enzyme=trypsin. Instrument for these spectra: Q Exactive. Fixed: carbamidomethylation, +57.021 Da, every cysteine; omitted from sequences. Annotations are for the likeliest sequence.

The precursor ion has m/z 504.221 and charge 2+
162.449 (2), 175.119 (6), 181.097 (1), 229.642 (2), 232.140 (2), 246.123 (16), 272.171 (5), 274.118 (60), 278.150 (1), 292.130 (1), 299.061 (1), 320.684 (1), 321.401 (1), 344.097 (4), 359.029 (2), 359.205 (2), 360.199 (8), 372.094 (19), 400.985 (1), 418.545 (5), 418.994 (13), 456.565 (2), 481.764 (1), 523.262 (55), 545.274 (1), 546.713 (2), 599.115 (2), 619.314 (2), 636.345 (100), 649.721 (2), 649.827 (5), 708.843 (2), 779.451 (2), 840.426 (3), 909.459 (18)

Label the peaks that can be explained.
636.345  y5
274.118  b3-H3PO4
523.262  y4
372.094  b3
360.199  y3
175.119  y1
344.097  a3
619.314  y5-NH3
232.140  y2
292.130  int YQ

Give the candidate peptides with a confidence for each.
S[Phospho]GFIYQGR (confident, 99%)